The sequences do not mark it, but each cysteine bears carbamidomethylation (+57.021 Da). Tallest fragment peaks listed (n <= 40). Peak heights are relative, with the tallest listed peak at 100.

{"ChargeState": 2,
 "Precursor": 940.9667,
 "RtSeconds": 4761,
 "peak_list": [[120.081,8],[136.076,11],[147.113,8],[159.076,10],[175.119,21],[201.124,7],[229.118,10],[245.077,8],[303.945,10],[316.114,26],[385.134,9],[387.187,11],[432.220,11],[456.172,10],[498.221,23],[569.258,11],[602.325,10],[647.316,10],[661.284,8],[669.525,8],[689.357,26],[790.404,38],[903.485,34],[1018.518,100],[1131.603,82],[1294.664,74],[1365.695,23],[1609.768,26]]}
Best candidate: ASIDEAYIDLTSAVQER [0.99]
PTMs: none
Calculated mass: 1879.9163 Da
Precursor error: +1.3 ppm
Explained intensity: 89%
Protein: DNA polymerase eta (Polh, Q9JJN0)
Location: 112-128
Species: Mus musculus
Order not fixed by the main ion series: A1-S2, A13-V14, Q15-E16
Peaks accounted for:
1018.518  y9
1131.603  y10
1294.664  y11
790.404  y7
903.485  y8
689.357  y6
316.114  DEA internal
1609.768  y14
498.221  b5-H2O
1365.695  y12
175.119  y1
569.258  b6-H2O
432.220  y3
387.187  b4
136.076  imm. Y
159.076  b2
602.325  y5
229.118  ID internal
245.077  DE internal
201.124  SI internal

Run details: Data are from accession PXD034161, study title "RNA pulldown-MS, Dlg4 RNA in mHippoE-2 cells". Source species: Mus musculus. The study seeks RNA-binding proteins that prefer m6A-modified RNA, using a biotinylated RNA bait from a known m6A site in the Dlg4 (PSD-95) mRNA 3'-UTR. Lysates of a mouse hippocampal cell line were pulled down with m6A-RNA, unmodified A-RNA or no RNA, and the eluates were compared by proteomics. Sample details: strain: mHippoE-2; material: hippocampal cell line lysate; extract: RNA pulldown, streptavidin-agarose, biotin elution. Digestion: trypsin. Mass spectrometer: Q Exactive HF.